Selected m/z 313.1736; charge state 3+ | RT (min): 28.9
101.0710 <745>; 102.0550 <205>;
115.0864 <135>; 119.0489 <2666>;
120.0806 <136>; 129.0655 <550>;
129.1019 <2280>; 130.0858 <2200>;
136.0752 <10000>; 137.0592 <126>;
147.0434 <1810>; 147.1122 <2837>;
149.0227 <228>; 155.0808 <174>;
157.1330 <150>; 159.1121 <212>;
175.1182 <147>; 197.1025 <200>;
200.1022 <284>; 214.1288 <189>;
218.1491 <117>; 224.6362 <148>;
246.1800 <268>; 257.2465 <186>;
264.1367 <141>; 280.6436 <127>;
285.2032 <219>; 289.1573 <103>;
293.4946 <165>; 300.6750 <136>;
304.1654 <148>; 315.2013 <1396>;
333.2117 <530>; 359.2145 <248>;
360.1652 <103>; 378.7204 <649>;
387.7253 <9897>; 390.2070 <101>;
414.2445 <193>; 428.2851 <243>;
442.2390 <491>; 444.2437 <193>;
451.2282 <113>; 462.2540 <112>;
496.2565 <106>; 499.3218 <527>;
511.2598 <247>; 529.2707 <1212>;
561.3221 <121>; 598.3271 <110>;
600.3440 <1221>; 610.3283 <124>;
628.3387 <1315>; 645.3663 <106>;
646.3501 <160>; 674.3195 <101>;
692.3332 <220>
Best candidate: YGRVESVK, confident
Molecular formula: C41H68N12O13 | Calculated mass: 936.5029 Da | Error: -4.2 ppm | Share of listed intensity explained: 68% | Bonds covered: 7 of 7 | Precursor neutral mass: 936.499 Da | Residues the ladder does not order: none
Ions assigned: 147.1122 y1; 246.1800 y2; 333.2117 y3; 462.2540 y4; 561.3221 y5; 359.2145 y6(2+); 387.7253 y7(2+); 692.3332 b6; 129.1019 y1-H2O; 130.0858 y1-NH3; 315.2013 y3-H2O; 444.2437 y4-H2O; 378.7204 y7-H2O(2+); 360.1652 b3-NH3; 674.3195 b6-H2O; 214.1288 internal GR; 442.2390 internal GRVE; 102.0550 E immonium; 136.0752 Y immonium

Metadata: Biological source: Homo sapiens. Experimental condition: strain: K562; material: nuclei; treatment: UV crosslinking; dose: 0.4 J/cm2 UVC; extract: serial poly(A) RNA interactome capture; method: nanoLC-MS/MS Q Exactive Plus, data-dependent; fraction: strong anion exchange pH 11. The proteins were cleaved with trypsin. Fragmentation was done with HCD.